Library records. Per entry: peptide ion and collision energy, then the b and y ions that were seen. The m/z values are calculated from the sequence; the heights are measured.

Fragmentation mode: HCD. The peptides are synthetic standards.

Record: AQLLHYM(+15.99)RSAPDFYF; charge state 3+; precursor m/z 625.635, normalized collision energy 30
[166.086] 100 y1
[200.103] 19 b2
[313.187] 21 b3
[329.150] 20 y2
[426.271] 4 b4
[476.218] 1 y3
[515.269] 1 b8²⁺
[558.785] 3 b9²⁺
[563.330] 7 b5
[594.303] 19 b10²⁺
[642.830] 1 b11²⁺
[688.298] 1 y5
[700.343] 92 b12²⁺
[726.393] 2 b6
[773.877] 51 b13²⁺
[855.409] 10 b14²⁺
[873.429] 1 b7
[1116.562] 1 b9
[1187.599] 6 b10
[1399.679] 1 b12
[1546.747] 1 b13

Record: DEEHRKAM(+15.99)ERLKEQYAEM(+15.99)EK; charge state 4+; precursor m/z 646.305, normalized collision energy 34
[147.113] 100 y1
[245.077] 60 b2
[276.155] 19 y2
[398.191] 23 b6²⁺
[423.191] 26 y3
[433.709] 20 b7²⁺
[552.233] 25 y4
[556.942] 15 b13³⁺
[599.628] 22 b14³⁺
[623.271] 76 y5
[639.313] 26 y15³⁺
[642.811] 19 y10²⁺
[653.983] 43 b15³⁺
[677.662] 19 b16³⁺
[720.676] 25 b17³⁺
[780.047] 29 y18³⁺
[785.383] 17 y12²⁺
[786.334] 41 y6
[795.374] 15 b6
[834.910] 19 b13²⁺
[898.939] 24 b14²⁺

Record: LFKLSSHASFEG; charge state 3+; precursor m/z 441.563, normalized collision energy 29
[205.082] 6 y2
[261.160] 42 b2
[389.255] 5 b3
[407.235] 46 b7²⁺
[442.753] 49 b8²⁺
[486.269] 100 b9²⁺
[502.339] 7 b4
[559.803] 28 b10²⁺
[624.325] 20 b11²⁺
[813.462] 7 b7
[884.499] 5 b8
[971.531] 7 b9

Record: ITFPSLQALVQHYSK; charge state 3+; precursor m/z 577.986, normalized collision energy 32
[147.113] 4 y1
[215.139] 23 b2
[234.145] 9 y2
[362.207] 1 b3
[381.201] 2 y6²⁺
[397.208] 10 y3
[437.743] 1 y7²⁺
[473.261] 1 y8²⁺
[534.267] 15 y4
[537.291] 3 y9²⁺
[546.292] 2 b5
[593.833] 8 y10²⁺
[637.349] 14 y11²⁺
[662.326] 16 y5
[685.875] 100 y12²⁺
[759.409] 36 y13²⁺
[761.394] 22 y6
[809.933] 4 y14²⁺
[858.472] 1 b8
[874.478] 18 y7
[945.515] 27 y8
[1073.574] 15 y9
[1186.658] 6 y10
[1273.690] 9 y11
[1370.743] 7 y12

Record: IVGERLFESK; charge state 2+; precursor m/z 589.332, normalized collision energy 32
[147.113] 26 y1
[213.160] 23 b2
[234.145] 84 y2
[270.181] 3 b3
[363.187] 6 y3
[390.224] 1 y6²⁺
[399.224] 1 b4
[408.242] 1 b7²⁺
[472.764] 1 b8²⁺
[483.256] 14 y8²⁺
[510.256] 4 y4
[516.280] 1 b9²⁺
[532.790] 43 y9²⁺
[555.325] 6 b5
[623.340] 2 y5
[668.409] 5 b6
[779.441] 6 y6
[815.477] 13 b7
[908.484] 3 y7
[944.520] 70 b8
[965.505] 100 y8
[1031.552] 16 b9
[1064.573] 29 y9

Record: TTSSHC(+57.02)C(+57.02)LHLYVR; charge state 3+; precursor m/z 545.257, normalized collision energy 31
[175.119] 17 y1
[203.103] 25 b2
[274.187] 11 y2
[437.251] 33 y3
[550.335] 46 y4
[560.773] 26 y8²⁺
[629.303] 54 y9²⁺
[672.819] 33 y10²⁺
[687.394] 28 y5
[716.335] 100 y11²⁺
[766.858] 24 y12²⁺
[800.478] 6 y6
[960.508] 21 y7
[1120.539] 24 y8

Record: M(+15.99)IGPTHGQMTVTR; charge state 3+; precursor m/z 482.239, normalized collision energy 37
[175.119] 72 y1
[276.167] 13 y2
[375.235] 20 y3
[465.235] 36 y8²⁺
[476.283] 30 y4
[592.796] 25 y11²⁺
[607.323] 37 y5
[735.382] 27 y6
[792.403] 100 y7
[929.462] 26 y8
[1030.510] 22 y9

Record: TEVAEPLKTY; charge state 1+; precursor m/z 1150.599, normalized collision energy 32
[231.098] 41 b2
[330.166] 40 b3
[401.203] 19 b4
[411.224] 53 y3
[524.308] 7 y4
[530.246] 22 b5
[621.361] 100 y5
[627.298] 8 b6
[969.525] 24 b9

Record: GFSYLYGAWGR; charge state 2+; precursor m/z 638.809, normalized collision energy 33
[175.119] 5 y1
[205.097] 22 b2
[232.140] 9 y2
[292.129] 20 b3
[411.716] 1 y7²⁺
[418.220] 9 y3
[455.193] 2 b4
[489.257] 8 y4
[546.278] 63 y5
[568.277] 2 b5
[709.342] 100 y6
[822.426] 51 y7
[985.489] 18 y8
[1072.521] 25 y9

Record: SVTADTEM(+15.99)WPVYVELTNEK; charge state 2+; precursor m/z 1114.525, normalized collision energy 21
[147.113] 1 y1
[187.108] 3 b2
[276.155] 4 y2
[288.155] 4 b3
[359.193] 3 b4
[390.198] 9 y3
[474.219] 9 b5
[491.246] 14 y4
[575.267] 9 b6
[604.330] 11 y5
[704.310] 6 b7
[733.373] 33 y6
[832.441] 15 y7
[851.345] 24 b8
[935.432] 4 y15²⁺
[970.951] 8 y16²⁺
[995.504] 21 y8
[1021.475] 26 y17²⁺
[1037.424] 36 b9
[1094.573] 3 y9
[1191.626] 100 y10
[1233.546] 12 b11
[1377.705] 35 y11
[1396.609] 7 b12
[1495.677] 10 b13
[1524.740] 12 y12
[1653.783] 10 y13
[1737.804] 2 b15
[1754.831] 5 y14
[1869.858] 5 y15

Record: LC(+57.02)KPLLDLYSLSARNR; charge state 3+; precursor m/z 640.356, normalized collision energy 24
[175.119] 1 y1
[274.122] 26 b2
[402.217] 4 b3
[483.759] 1 y8²⁺
[540.301] 5 y9²⁺
[597.815] 1 y10²⁺
[603.332] 8 y5
[654.357] 2 y11²⁺
[710.899] 4 y12²⁺
[759.425] 100 y13²⁺
[815.953] 1 b14²⁺
[823.473] 33 y14²⁺
[840.465] 1 b7
[903.488] 2 y15²⁺